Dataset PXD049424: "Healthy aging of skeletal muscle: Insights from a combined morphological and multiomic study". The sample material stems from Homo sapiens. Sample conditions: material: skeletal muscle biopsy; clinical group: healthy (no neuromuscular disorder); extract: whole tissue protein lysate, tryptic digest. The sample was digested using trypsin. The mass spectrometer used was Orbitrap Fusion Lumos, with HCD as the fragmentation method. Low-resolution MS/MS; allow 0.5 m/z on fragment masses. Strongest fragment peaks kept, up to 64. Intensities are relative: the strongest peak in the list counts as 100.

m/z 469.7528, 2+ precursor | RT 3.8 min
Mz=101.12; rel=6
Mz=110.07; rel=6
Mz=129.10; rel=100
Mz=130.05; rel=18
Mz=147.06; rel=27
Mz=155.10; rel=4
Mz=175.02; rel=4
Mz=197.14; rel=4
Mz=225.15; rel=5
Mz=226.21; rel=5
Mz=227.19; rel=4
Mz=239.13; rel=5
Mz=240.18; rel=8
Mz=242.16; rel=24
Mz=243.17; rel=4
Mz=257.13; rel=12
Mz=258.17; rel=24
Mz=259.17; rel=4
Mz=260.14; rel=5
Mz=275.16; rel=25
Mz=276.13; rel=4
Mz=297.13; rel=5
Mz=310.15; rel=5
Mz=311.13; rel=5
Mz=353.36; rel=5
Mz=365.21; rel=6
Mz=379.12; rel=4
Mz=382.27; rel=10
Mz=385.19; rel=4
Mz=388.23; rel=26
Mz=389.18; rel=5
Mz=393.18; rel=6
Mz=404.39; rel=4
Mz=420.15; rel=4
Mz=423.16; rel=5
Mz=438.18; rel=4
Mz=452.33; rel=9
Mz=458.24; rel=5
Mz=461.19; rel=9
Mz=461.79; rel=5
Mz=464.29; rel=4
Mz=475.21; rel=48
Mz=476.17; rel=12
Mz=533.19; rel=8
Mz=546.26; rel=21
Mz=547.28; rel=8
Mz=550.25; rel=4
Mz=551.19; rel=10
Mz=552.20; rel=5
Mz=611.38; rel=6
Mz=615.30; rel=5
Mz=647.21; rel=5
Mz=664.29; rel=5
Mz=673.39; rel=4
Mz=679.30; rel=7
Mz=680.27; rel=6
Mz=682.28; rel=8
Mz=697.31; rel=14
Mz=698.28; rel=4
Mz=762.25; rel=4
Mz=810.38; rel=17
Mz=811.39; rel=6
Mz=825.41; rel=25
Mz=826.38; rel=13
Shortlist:
1) LKC[Trioxidation]ASLQK 0.90
Modified residues: trioxidation on C3
Share of listed intensity explained: 67%
Order taken from the database: none
Annotated peaks:
y1-H2O: 129.10
y1: 147.06
b2-NH3: 225.15
b2: 242.16
y2-H2O: 257.13
y2-NH3: 258.17
y2: 275.16
a3: 365.21
y3: 388.23
y3 isotope: 389.18
b3: 393.18
y4-NH3: 458.24
b4: 464.29
y4: 475.21
y4 isotope: 476.17
b5-H2O: 533.19
y5: 546.26
y5 isotope: 547.28
b5: 551.19
b5 isotope: 552.20
b6-NH3: 647.21
b6: 664.29
y6-H2O: 679.30
y6: 697.31
y6 isotope: 698.28
y7: 825.41
y7 isotope: 826.38